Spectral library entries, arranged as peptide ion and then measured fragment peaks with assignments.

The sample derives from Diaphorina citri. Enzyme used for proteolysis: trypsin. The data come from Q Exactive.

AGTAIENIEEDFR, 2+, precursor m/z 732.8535
101.071/13% (a2)
104.053/10%
110.072/21%
111.653/7%
120.081/70% (imm(F))
129.066/10% (b2)
129.102/48%
130.086/10%
136.075/49%
141.066/7% (internal GT-H2O)
147.113/23%
157.134/53% (internal AI-CO)
158.091/9% (y1-NH3)
159.076/9% (internal GT)
173.091/13% (internal TA)
175.118/24% (y1)
183.113/7%
183.150/10%
184.108/12%
185.129/21% (internal AI)
194.982/8%
199.180/10%
200.139/11%
201.123/23%
212.103/71% (b3-H2O)
226.118/15%
230.114/30% (b3)
233.164/9%
243.134/10% (internal IE)
255.145/27%
280.166/9%
283.139/58% (b4-H2O)
298.176/10%
300.153/8%
301.151/38% (b4)
322.187/73% (y2)
340.686/8%
368.227/11%
518.267/10%
695.298/37% (y5)
747.384/15%
808.380/14% (y6)
811.405/9%
818.422/11%
922.432/50% (y7)
946.483/16%
1033.454/12% (y8-H2O)
1051.469/100% (y8)
1164.549/53% (y9)
1235.585/14% (y10)
Match probability: 0.99

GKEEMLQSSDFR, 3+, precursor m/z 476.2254
101.071/25% (imm(Q))
104.053/24% (imm(M))
120.081/32% (imm(F))
129.102/82%
130.086/12%
136.075/10%
147.113/12%
158.092/11% (y1-NH3)
169.857/11%
175.119/37% (y1)
176.250/9%
176.341/12%
186.124/11% (b2)
199.307/10%
250.128/15%
298.163/10%
322.187/100% (y2)
361.199/16%
372.122/12%
524.244/18% (y4)
575.248/26% (b5)
591.249/15%
595.006/11%
605.514/11%
611.275/38% (y5)
674.505/12%
722.313/16% (y6-NH3)
739.328/12% (y6)
774.036/15%
801.338/13%
824.378/11%
825.374/13%
Match probability: 0.99

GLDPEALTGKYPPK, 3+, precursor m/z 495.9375
120.080/3%
129.102/18% (y1-H2O)
130.086/5% (y1-NH3)
136.076/8% (imm(Y))
143.118/100% (a2)
147.113/9% (y1)
171.112/24% (b2)
173.128/25%
185.091/8% (internal DP-CO)
189.087/10%
199.107/11% (internal PE-CO)
199.181/4%
201.124/8% (internal LD-CO)
213.087/11% (internal DP)
215.139/5% (internal LT)
217.082/5%
227.103/15% (internal PE)
229.117/5% (internal LD)
244.165/18% (y2)
261.125/5% (internal YP)
286.140/9% (b3)
287.172/3% (internal TGK)
298.139/12% (internal PEA)
306.396/4%
323.208/4% (y3-H2O)
341.217/41% (y3)
342.130/11% (internal DPE)
413.165/9% (internal DPEA)
423.577/4%
504.282/6% (y4)
548.287/6%
563.174/4%
600.835/10% (y11^2)
689.397/8% (y6)
774.434/5%
790.425/10%
903.512/6%
1103.600/4% (y10)
Match probability: 0.99

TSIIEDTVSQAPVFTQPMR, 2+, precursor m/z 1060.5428
168.065/9%
175.119/13% (y1)
184.073/91%
189.087/12% (b2)
199.180/9%
204.087/13%
226.084/11%
240.098/12%
243.134/13% (internal IE)
258.108/16%
284.160/49% (b3-H2O)
302.170/30% (b3)
328.114/8%
333.120/9%
351.131/43%
369.141/79%
387.150/8%
403.211/45% (y3)
415.254/14% (b4)
422.612/8%
422.667/8%
431.157/8%
531.275/14% (y4)
558.274/8%
560.203/19%
572.221/11%
632.322/13% (y5)
633.310/13%
659.329/11% (b6)
710.337/10%
724.349/12%
742.364/9% (b7-H2O)
743.355/9%
760.372/8% (b7)
779.391/14% (y6)
780.393/15%
823.423/12%
841.424/11% (b8-H2O)
865.448/8%
975.507/100% (y8)
1030.511/11%
1046.541/54% (y9)
1074.513/10% (b10)
1131.547/21%
1132.065/11%
1145.583/9% (b11)
1174.064/8%
1174.592/22% (y10)
1175.610/24%
1244.613/8% (y11-NH3)
1246.576/14%
1261.635/83% (y11)
1262.636/95% (y11 M+1)
1312.124/10%
1317.613/11%
1360.714/20% (y12)
1361.706/26% (y12 M+1)
1461.753/10% (y13)
1462.741/21%
1576.774/21% (y14)
1577.797/24%
1578.777/14%
1705.825/11% (y15)
1706.828/25%
Match probability: 0.99

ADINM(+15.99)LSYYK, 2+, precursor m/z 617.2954
86.097/100% (imm(L/I))
92.015/9%
94.400/5%
110.072/7%
120.081/8%
124.549/6%
129.102/22% (y1-H2O)
130.086/15% (y1-NH3)
136.075/25% (imm(Y))
141.065/13%
147.113/23% (y1)
173.129/20% (internal LS-CO)
187.071/12% (b2)
196.073/5%
199.180/15%
201.123/17% (internal LS)
218.171/5%
227.176/9%
228.134/9% (internal IN)
262.084/7% (internal NM(+15.99))
296.853/5%
310.174/14% (y2)
365.230/6%
369.772/6%
473.239/9% (y3)
497.674/6%
560.272/11% (y4)
673.354/8% (y5)
756.384/9%
820.389/10% (y6)
934.424/7% (y7)
935.449/9%
Match probability: 0.99

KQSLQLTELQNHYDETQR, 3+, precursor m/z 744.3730
173.129/8%
175.119/23% (y1)
186.537/6%
205.098/12%
219.150/8%
222.124/12%
239.150/20% (b2-H2O)
240.134/23% (b2-NH3)
242.149/17% (internal LQ)
257.161/17% (b2)
285.846/7%
307.499/7%
329.183/21% (internal QSL)
344.187/10% (b3)
374.288/8%
379.671/9%
391.234/9% (b7-H2O^2)
404.227/19% (y3)
474.713/24% (y7^2)
532.231/11%
533.267/38% (y4)
568.303/11% (b5-NH3)
585.337/15% (b5)
611.330/10%
643.788/11% (y10-NH3^2)
648.293/40% (y5)
652.306/35% (y10^2)
657.879/9%
682.102/10%
697.393/11%
698.419/12% (b6)
717.324/16%
727.357/16%
733.031/17%
733.347/19%
738.368/14% (precursor-H2O^3)
738.698/79% (precursor-NH3^3)
759.340/12%
767.351/43% (y12^2)
767.839/10%
811.358/77% (y6)
823.890/29% (y13^2)
879.414/44% (y14-NH3^2)
879.905/17%
887.917/23% (y14^2)
915.457/12%
928.507/19% (b8)
944.455/23% (y15^2)
948.415/36% (y7)
979.461/15% (y16-NH3^2)
987.982/100% (y16^2)
1034.982/20%
1043.504/15% (y17-NH3^2)
1043.994/26%
1052.000/26% (y17^2)
1062.456/56% (y8)
1173.503/13% (y9-NH3)
1190.499/19% (y9)
1191.534/13%
1303.588/13% (y10)
1433.649/13%
1533.693/19% (y12)
Match probability: 0.99